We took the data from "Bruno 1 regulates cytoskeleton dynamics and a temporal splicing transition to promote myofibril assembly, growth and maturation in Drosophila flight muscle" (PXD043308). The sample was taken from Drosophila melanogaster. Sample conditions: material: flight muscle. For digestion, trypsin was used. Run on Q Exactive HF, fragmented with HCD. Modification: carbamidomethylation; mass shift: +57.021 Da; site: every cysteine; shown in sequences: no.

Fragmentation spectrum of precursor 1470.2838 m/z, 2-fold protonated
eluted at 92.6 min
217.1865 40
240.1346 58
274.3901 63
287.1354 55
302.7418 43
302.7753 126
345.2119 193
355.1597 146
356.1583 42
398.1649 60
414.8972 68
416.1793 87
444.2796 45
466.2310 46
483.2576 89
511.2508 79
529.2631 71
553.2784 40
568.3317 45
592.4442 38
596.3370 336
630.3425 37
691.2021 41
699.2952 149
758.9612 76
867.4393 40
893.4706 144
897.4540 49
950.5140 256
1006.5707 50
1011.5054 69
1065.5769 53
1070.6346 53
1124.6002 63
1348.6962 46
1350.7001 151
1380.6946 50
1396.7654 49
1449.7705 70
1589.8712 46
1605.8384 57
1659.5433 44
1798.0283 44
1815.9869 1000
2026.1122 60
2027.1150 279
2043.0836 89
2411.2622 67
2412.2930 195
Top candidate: ETGQIPASINIPLGVVSQELAASEQLFK
Certainty: 90%
PTMs: none
Elemental formula: C131H215N33O43
Monoisotopic mass: 2938.5652 Da
Neutral mass: 2938.553 Da
Residues whose order the peaks leave open: E1-Q4, P6-I9, P12-L13, G14-V15, S17-E19, A21-K28
Peak labels: 893.4706 y8 | 1006.5707 y9 | 1350.7001 y12 | 1449.7705 y13 | 1605.8384 y15 | 1815.9869 y17 | 2043.0836 y19 | 416.1793 b4 | 529.2631 b5 | 897.4540 b9 | 1011.5054 b10 | 1124.6002 b11 | 1589.8712 b16 | 2026.1122 y19-NH3 | 1396.7654 y27-H2O^2 | 398.1649 b4-H2O | 511.2508 b5-H2O | 287.1354 int(TGQ) | 483.2576 int(PASIN) | 596.3370 int(PASINI)